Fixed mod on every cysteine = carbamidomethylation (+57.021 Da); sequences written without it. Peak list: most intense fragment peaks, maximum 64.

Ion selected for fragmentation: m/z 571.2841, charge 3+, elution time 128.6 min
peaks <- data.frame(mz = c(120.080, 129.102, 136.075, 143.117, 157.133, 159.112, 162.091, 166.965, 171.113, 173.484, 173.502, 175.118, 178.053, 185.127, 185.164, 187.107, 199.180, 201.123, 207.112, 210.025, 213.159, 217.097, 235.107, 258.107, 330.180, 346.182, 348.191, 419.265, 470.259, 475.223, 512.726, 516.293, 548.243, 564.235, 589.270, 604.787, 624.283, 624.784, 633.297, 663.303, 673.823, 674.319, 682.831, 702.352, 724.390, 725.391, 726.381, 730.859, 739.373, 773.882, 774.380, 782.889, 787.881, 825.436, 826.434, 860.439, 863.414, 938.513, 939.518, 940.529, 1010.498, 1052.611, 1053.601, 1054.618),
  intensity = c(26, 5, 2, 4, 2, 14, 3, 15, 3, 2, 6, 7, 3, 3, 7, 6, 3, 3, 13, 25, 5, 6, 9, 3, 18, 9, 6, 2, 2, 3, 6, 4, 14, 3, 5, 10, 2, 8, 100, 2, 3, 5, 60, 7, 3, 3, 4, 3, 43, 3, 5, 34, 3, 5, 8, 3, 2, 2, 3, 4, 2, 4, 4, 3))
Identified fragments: {"120.080": "immonium F", "143.117": "int. GI-CO", "157.133": "int. IA-CO", "171.113": "int. GI", "175.118": "y1+", "185.127": "int. IA", "185.164": "int. LV-CO", "201.123": "int. SL", "207.112": "a2+", "213.159": "int. LV", "217.097": "b2-H2O+", "235.107": "b2+", "330.180": "b3-H2O+", "346.182": "y3+", "348.191": "b3+", "475.223": "y4+", "512.726": "y9++", "548.243": "y10++", "589.270": "y5+", "604.787": "y11++", "624.283": "y12-H2O++", "624.784": "y12-NH3++", "633.297": "y12++", "673.823": "y13-H2O++", "674.319": "y13-NH3++", "682.831": "y13++", "702.352": "y6+", "730.859": "y14-NH3++", "739.373": "y14++", "773.882": "y15-H2O++", "774.380": "y15-NH3++", "782.889": "y15++", "1010.498": "b10+"}
Putative peptide: FSLVGIAGQDLNEGNR + a sodium ion in place of a proton (+21.982 Da) (site open)
Conf.: 90%
Other contenders: -
Taxon: Mus musculus; Precursor neutral mass: 1710.830 Da

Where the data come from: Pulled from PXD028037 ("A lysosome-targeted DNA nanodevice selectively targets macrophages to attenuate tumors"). The sample analysed here came from Mus musculus. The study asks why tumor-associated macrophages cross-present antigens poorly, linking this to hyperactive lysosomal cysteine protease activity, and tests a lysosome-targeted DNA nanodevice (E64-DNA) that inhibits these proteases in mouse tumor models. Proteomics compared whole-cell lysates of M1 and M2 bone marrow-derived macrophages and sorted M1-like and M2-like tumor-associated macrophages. enzyme=trypsin. Mass spectrometer: Orbitrap Fusion Lumos. Fragmentation method: HCD.